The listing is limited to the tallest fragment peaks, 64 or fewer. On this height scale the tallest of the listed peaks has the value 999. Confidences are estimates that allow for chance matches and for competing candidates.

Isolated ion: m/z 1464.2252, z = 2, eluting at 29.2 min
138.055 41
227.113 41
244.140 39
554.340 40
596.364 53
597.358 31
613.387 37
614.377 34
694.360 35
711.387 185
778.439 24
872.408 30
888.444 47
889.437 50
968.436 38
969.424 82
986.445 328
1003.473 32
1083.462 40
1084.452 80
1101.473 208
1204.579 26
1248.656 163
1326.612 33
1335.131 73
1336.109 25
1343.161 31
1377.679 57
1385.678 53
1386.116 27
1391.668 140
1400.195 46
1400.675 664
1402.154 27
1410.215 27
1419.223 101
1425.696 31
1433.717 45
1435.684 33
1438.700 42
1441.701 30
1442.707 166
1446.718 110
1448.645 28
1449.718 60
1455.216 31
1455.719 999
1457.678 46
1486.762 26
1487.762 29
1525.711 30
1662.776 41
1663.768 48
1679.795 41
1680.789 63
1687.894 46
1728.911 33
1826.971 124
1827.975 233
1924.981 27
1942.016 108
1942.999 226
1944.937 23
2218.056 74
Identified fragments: y7 at 778.44, y12 at 1248.66, y14 +TH at 1486.76, y17 +VLQ at 1826.97, y18 +D at 1942.02, b2 +SR at 244.14, b5 +PVR at 596.36, b6 +D at 711.39, b8 +C[Carbamidomethyl]D at 986.45, b9 +D at 1101.47, b14 at 1679.80, y18-NH3 at 1924.98, b2-NH3 at 227.11, b6-NH3 at 694.36, b8-H2O at 968.44, b8-NH3 at 969.42, b9-H2O at 1083.46, b9-NH3 at 1084.45, b13-NH3 at 1525.71, b14-NH3 at 1662.78, parent-H2O^2+ at 1455.22, parent-NH3^2+ at 1455.72, y14 M+1 at 1487.76, b14-NH3 M+1 at 1663.77, b14 M+1 at 1680.79, y17 M+1 at 1827.98
First choice: SRPVRDC[Carbamidomethyl]DDVLQTHPSGTQSGIFNIK
Estimated confidence: 90%
Runners-up: none found
Modifications: carbamidomethylation on C7; Monoisotopic mass: 2926.4356 Da; Matched intensity: 54%; Cleavages seen: 8 of 25; Protein match: Fibrinogen alpha chain (FGA, P02671); Location: 626-651; Organism: Homo sapiens; Order not fixed by the main ion series: S1-R2, P3-R5, C7-D8, V10-Q12, T13-H14, P15-Q19, S20-K26

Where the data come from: This sample is of Homo sapiens origin. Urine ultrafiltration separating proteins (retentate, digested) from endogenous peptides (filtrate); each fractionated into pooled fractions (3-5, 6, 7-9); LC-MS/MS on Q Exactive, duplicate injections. Fragmentation used: HCD.